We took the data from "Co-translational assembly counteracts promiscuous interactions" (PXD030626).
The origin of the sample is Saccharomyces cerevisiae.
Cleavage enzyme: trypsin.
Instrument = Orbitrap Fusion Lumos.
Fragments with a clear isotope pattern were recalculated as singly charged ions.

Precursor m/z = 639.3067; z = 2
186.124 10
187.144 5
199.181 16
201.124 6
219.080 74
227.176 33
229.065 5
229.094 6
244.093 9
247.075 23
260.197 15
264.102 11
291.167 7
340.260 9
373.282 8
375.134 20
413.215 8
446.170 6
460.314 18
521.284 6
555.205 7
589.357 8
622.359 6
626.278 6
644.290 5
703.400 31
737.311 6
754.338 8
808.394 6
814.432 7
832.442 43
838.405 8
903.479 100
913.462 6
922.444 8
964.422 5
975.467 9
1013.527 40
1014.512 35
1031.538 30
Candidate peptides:
1) DMQAENESLIK [99%]
Modified residues: none; Elemental formula: C52H88N14O21S; Theoretical neutral mass: 1276.5969 Da; Error: +1.5 ppm; Matched intensity: 79%; Cleavages seen: 8 of 10; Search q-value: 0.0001; Protein: Intracellular protein transport protein USO1 (USO1, P25386); Organism: Saccharomyces cerevisiae
Peak assignments: 199.18 is internal-LI-CO, 201.12 is internal-SL, 219.08 is a2, 227.18 is internal-LI, 229.07 is b2-H2O, 244.09 is internal-EN, 247.08 is b2, 260.20 is y2, 373.28 is y3, 375.13 is b3, 446.17 is b4, 460.31 is y4, 589.36 is y5, 703.40 is y6, 814.43 is y7-H2O, 832.44 is y7, 903.48 is y8, 1013.53 is y9-H2O, 1014.51 is y9-NH3, 1031.54 is y9